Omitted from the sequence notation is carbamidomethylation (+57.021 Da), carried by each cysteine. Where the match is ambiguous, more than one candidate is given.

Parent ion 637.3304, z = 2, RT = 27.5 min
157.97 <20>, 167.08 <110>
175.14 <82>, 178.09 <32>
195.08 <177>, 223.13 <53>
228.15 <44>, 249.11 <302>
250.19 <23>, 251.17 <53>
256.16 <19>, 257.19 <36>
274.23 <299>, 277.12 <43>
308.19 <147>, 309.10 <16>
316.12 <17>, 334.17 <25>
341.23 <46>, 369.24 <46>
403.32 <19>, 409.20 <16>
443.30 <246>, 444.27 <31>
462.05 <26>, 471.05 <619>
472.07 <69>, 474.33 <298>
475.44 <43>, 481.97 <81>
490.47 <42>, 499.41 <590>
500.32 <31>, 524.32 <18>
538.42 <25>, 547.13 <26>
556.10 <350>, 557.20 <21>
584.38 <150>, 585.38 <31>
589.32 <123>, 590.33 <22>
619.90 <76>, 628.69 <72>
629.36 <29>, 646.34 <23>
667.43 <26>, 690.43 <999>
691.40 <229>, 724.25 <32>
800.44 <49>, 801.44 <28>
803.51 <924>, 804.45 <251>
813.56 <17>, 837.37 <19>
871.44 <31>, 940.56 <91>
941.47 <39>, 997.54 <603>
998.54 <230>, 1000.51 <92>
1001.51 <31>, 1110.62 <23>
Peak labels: 175.14 y1 +R | 274.23 y2 +V | 403.32 y3 +E | 474.33 y4 +A | 589.32 y5 +D | 690.43 y6 +T | 803.51 y7 +I | 940.56 y8 +H | 471.05 y8++ | 997.54 y9 +G | 499.41 y9++ | 1110.62 y10 +L | 556.10 y10++ | 277.12 b2 +YL | 334.17 b3 +G | 584.38 b5 +HI | 800.44 b7 +TD | 871.44 b8 +A | 1000.51 b9 +E | 257.19 y2-NH3 | 316.12 b3-H2O | 667.43 b6-H2O | 249.11 a2 | 443.30 a4 | 475.44 y4 13C | 585.38 b5 13C | 590.33 y5 13C | 691.40 y6 13C | 801.44 b7 13C | 804.45 y7 13C | 941.47 y8 13C | 998.54 y9 13C | 1001.51 b9 13C
Possible identities:
1) YLGHITDAEVR: 99%
Mods: none
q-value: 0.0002
Measured neutral mass: 1272.646 Da
Order not fixed by the main ion series: none

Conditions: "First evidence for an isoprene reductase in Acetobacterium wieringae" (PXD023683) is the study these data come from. The sample: organism: enrichment culture (Acetobacterium wieringae and Comamonas sp.); material: cells; medium: H2/bicarbonate minimal medium; treatment: isoprene; time: 10 days. Digestion protease: trypsin. Fragment spectra were generated by HCD and measured on Orbitrap Fusion Lumos. Low-resolution MS/MS; allow 0.5 m/z on fragment masses.